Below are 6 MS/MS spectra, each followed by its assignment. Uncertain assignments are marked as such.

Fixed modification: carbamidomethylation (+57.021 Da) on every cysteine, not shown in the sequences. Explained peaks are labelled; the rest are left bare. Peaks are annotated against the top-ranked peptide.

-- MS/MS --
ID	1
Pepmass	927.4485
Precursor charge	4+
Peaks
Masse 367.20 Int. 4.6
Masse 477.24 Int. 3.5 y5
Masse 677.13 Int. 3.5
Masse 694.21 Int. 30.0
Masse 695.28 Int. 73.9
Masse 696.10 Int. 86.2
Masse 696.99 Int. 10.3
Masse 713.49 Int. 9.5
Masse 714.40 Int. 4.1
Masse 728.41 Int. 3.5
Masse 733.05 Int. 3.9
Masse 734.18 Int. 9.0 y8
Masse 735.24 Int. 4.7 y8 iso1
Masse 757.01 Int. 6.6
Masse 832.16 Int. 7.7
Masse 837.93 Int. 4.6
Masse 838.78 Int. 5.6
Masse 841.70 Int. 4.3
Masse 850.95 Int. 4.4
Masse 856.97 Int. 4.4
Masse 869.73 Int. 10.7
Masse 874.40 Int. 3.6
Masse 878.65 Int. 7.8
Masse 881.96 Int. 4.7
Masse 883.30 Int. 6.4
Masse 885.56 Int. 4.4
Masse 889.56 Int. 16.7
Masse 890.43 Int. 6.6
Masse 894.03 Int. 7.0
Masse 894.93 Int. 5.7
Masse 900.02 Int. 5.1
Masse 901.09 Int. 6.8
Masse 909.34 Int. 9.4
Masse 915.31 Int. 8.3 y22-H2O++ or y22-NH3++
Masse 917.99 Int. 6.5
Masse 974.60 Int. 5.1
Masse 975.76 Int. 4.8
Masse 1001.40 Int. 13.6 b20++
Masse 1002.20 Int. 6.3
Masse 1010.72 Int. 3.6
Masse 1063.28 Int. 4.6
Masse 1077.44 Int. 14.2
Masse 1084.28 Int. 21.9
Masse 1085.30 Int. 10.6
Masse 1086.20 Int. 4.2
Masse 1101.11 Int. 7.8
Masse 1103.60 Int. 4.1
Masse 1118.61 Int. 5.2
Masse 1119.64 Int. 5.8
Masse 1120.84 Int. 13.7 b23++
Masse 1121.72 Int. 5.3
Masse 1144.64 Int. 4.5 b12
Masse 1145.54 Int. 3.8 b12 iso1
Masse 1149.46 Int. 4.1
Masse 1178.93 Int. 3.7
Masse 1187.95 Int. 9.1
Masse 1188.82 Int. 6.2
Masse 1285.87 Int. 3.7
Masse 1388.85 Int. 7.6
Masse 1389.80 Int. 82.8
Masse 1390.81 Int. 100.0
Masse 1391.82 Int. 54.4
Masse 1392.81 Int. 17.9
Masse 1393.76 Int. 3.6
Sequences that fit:
1. VAELGLKPPAPAEEQKAEAAPAAGGCGAGSGQGAEAGSSR via the M+2 peak, 0.90
Elemental formula: C153H250N48O57S
Protein match: rRNA adenine N(6)-methyltransferase (CHLRE_06g309300v5, A0A2K3DRK7)
Stretches of unproven order: V1-A12, E13-A20, P21-A23, G24-Q32, G33-E35, A36-R40

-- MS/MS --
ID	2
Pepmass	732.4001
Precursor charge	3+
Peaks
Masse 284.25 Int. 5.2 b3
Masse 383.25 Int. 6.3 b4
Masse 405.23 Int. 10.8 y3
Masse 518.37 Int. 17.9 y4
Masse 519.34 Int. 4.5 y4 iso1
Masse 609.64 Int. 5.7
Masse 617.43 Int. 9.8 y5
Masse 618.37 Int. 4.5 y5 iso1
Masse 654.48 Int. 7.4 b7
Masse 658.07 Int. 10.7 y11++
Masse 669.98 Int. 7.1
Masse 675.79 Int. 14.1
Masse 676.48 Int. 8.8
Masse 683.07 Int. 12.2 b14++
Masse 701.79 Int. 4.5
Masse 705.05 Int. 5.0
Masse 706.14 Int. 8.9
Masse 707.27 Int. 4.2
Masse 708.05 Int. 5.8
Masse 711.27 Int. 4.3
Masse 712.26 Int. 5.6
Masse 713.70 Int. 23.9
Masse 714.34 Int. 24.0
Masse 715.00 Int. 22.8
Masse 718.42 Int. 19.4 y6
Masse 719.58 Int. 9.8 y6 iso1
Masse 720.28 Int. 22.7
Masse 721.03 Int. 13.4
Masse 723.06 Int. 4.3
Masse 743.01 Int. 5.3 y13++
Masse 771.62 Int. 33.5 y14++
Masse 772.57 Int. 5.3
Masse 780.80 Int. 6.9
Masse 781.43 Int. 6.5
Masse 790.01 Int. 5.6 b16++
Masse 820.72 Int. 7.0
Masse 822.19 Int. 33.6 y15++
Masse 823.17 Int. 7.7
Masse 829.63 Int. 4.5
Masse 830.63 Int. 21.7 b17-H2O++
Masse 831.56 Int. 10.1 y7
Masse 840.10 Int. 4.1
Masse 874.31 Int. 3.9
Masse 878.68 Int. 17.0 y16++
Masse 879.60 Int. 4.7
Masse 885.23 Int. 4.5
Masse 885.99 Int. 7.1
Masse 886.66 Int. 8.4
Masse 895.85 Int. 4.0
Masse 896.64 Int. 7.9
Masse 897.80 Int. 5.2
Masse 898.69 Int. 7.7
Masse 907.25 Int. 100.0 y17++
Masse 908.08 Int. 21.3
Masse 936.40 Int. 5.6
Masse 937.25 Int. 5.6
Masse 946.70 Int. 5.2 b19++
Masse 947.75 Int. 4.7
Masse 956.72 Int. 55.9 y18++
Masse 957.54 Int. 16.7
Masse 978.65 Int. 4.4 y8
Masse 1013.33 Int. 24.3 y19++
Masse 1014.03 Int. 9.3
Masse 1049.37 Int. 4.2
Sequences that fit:
1. VAIVGITGAVGQEFLTVLTER + a sodium ion in place of a proton (+21.982 Da) (site open), 0.90
Protein match: aspartate-semialdehyde dehydrogenase (CHLRE_09g389689v5, A8J173)

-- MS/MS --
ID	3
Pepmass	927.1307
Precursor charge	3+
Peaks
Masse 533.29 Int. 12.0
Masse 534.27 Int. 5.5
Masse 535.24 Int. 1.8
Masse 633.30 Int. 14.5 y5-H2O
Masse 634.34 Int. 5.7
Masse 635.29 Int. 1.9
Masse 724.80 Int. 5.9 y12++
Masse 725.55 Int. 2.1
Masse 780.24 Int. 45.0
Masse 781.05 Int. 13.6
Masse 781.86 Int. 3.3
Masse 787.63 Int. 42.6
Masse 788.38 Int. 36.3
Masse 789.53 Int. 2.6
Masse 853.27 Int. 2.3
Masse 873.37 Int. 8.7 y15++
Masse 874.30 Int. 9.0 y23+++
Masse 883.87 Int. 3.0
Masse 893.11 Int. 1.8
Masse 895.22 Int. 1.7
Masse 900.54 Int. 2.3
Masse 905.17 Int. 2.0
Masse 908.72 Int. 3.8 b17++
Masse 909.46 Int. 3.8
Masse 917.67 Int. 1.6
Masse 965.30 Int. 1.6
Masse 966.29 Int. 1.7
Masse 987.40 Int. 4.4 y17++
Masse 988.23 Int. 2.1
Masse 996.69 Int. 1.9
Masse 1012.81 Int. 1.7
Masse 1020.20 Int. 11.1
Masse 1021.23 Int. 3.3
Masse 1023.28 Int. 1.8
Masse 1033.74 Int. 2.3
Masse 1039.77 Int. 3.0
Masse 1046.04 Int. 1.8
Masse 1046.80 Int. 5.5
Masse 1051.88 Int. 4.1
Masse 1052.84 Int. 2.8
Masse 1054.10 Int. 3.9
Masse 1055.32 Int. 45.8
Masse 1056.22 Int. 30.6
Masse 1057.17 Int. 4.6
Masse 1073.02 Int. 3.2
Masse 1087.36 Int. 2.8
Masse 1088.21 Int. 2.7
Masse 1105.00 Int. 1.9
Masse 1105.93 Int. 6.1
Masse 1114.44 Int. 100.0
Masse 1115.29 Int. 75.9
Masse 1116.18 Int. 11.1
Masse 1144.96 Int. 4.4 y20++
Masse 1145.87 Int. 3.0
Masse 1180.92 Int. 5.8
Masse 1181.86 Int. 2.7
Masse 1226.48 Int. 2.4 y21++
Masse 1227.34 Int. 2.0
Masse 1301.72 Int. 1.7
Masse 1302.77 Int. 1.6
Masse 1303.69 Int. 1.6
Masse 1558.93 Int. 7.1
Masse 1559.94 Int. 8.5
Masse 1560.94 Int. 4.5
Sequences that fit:
1. TGPAYDAELDPTVPIQFKPSSYQ(+0.98)PR via the M+1 peak, 0.15
2. TGPAYDAELDPTVPIQFKPSSYQPR via the M+2 peak, 0.15
3. TGPAYDAELDPTVPIQ(+0.98)FKPSSYQPR via the M+1 peak, 0.10
4. PGAATGRGLSGAGIAAGLCHGHGLGFGFGR, 0.05

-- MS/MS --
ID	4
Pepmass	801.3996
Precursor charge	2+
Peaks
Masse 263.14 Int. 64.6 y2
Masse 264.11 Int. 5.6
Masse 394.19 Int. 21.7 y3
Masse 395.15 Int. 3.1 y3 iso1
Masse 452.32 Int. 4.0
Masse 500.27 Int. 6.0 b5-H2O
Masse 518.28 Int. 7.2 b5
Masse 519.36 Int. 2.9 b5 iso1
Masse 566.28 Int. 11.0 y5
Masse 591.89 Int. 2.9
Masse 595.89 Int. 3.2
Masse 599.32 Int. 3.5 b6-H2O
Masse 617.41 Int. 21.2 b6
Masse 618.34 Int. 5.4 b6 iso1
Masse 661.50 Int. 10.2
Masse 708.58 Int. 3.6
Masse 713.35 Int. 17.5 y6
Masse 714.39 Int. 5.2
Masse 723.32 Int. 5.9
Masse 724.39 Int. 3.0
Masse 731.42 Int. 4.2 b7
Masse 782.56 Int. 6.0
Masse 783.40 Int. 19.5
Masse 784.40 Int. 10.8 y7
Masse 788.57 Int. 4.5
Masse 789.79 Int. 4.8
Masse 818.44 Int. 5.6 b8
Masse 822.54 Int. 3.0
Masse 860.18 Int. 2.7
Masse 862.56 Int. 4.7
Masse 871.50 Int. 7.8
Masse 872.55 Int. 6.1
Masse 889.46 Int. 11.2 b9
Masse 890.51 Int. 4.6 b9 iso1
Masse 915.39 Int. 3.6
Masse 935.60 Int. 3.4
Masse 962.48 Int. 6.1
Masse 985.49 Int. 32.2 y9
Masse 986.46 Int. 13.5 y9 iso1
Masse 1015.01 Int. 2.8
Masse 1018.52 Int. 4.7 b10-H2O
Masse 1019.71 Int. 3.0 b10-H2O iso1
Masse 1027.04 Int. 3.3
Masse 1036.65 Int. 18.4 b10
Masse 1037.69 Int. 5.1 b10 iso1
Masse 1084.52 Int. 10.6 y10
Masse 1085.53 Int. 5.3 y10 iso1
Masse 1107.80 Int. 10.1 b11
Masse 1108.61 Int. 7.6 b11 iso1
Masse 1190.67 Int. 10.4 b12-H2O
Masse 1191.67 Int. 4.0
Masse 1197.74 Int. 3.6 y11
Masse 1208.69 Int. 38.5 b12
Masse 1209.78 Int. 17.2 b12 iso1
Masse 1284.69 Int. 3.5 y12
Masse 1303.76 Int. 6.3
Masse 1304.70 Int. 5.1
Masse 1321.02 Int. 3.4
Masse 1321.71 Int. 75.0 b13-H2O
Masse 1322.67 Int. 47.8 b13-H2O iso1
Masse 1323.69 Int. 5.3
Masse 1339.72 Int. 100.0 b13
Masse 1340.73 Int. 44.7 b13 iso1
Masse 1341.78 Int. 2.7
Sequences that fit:
1. AVFSLVNSAFATMPF, 0.99
Elemental formula: C76H112N16O20S
Protein match: Peptidase M24 domain-containing protein (CHLRE_13g604650v5, A8JAW4)
Stretches of unproven order: A1-F3, P14-F15

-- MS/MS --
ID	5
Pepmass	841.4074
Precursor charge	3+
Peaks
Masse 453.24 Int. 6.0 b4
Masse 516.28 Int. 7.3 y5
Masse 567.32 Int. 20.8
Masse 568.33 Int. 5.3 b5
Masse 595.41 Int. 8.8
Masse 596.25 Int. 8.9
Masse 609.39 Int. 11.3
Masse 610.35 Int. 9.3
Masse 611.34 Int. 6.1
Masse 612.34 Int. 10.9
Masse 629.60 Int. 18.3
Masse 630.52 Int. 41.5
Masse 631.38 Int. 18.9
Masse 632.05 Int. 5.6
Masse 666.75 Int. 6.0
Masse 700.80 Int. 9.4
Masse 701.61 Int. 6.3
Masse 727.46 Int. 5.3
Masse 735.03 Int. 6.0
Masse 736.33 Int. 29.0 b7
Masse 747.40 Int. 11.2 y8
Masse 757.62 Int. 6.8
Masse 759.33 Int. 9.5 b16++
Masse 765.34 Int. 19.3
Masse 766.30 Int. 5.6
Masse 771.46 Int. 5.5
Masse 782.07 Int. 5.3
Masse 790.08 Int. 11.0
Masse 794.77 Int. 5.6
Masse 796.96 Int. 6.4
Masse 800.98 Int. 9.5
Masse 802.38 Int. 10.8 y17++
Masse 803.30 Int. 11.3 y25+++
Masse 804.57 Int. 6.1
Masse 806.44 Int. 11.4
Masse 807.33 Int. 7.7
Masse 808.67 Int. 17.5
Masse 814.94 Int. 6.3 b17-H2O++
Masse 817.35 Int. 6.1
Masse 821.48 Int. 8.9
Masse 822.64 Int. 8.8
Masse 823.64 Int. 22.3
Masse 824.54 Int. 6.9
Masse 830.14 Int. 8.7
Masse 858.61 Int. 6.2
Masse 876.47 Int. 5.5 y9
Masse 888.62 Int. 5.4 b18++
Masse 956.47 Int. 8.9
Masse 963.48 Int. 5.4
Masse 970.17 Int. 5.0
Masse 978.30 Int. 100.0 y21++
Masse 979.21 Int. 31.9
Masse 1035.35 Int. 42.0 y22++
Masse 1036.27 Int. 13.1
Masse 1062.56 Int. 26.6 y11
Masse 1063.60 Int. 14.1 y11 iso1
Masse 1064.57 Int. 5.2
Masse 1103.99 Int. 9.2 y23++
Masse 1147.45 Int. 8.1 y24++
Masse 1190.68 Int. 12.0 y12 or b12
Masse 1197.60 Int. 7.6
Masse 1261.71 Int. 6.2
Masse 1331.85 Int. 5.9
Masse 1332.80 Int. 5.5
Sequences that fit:
1. DLSHN(+0.98)PAALQAAAAKGEEGSSPQSGK, 0.30
2. DLSHNPAALQAAAAKGEEGSSPQSGK via the M+1 peak, 0.25
3. DLSHNPAALQ(+0.98)AAAAKGEEGSSPQSGK, 0.25

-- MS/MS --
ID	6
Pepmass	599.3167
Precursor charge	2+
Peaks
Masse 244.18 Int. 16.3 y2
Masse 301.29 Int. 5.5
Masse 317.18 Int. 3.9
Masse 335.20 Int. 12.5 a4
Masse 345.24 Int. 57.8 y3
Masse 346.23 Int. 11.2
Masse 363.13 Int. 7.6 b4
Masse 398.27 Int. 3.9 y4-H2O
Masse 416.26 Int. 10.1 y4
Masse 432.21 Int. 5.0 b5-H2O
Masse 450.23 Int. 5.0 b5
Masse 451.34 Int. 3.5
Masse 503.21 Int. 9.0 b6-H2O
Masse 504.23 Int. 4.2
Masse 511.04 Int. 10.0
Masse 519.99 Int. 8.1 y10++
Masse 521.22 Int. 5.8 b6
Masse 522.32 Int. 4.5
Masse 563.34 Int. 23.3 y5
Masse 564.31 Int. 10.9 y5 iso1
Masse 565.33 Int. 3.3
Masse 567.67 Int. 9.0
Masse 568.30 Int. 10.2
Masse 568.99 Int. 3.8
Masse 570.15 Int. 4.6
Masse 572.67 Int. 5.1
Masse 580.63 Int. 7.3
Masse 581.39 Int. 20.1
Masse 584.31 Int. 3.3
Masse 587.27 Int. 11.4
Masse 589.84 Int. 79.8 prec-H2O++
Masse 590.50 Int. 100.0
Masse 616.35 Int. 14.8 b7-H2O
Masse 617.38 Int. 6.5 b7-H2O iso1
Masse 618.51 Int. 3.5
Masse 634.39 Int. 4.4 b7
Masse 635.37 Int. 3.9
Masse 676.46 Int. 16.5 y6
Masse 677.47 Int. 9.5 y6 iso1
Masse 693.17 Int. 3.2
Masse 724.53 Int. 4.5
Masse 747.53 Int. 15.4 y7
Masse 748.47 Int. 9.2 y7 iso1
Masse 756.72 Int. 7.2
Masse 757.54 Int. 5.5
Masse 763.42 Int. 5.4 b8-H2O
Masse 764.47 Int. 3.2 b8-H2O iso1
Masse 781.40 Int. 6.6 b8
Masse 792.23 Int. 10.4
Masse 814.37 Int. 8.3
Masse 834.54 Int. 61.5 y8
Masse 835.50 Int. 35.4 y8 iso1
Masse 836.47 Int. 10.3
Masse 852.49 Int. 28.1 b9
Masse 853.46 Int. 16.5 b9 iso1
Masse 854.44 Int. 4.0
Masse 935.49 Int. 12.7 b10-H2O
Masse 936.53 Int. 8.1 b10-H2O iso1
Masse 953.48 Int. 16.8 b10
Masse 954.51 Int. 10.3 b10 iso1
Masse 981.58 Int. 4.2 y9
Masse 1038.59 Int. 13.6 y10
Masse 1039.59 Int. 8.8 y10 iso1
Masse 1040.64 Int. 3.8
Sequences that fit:
1. GTGFSALFATPK via the M+1 peak, 0.99
Elemental formula: C56H85N13O16
Protein match: Uncharacterized protein (CHLRE_02g081250v5, A0A2K3E0L8)
Stretches of unproven order: G1-T2, P11-K12

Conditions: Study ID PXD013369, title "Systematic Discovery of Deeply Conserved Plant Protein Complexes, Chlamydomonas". The sample was obtained from Chlamydomonas reinhardtii. Protease for the digest: trypsin. Fragment m/z values are accurate only to about 0.5.